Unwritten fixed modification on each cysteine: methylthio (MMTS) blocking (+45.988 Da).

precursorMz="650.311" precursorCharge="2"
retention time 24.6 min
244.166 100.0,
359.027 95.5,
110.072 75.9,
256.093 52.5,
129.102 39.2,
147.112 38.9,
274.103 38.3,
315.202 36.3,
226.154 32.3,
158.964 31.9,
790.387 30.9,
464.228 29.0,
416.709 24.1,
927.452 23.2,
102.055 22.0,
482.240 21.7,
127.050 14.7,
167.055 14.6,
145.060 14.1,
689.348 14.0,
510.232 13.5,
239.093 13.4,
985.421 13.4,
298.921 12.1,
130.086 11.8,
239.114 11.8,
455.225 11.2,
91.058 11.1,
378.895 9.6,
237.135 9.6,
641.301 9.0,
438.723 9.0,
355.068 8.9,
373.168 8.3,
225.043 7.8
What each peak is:
  147.112 y1 +K
  244.166 y2 +P
  315.202 y3 +A
  689.348 y7
  790.387 y8 +T
  927.452 y9 +H
  464.228 y9(2+)
  145.060 b2 +GS
  274.103 b3 +E
  373.168 b4 +V
  510.232 b5 +H
  985.421 b10
  129.102 y1-H2O
  130.086 y1-NH3
  226.154 y2-H2O
  455.225 y9-H2O(2+)
  127.050 b2-H2O
  256.093 b3-H2O
  641.301 parent-H2O(2+)
  237.135 int(VH)
  239.114 int(HT)
  102.055 imm(E)
  110.072 imm(H)
Top hit: GSEVHTTSADAPK (very high)
Modified residues: none
Calculated mass: 1298.6103 Da
Bonds covered: 8 of 12
Protein match: Zinc finger protein 516 (ZNF516, Q92618)
Observed mass: 1298.607 Da

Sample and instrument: Species sampled: Homo sapiens. Sample details: strain: MV4-11; material: nuclear extract of leukemia cells; treatment: anti-BRD4 pull-down; extract: BRD4 immunopurification, on-bead digest. Digestion was done with trypsin. These are HCD spectra acquired on Q Exactive.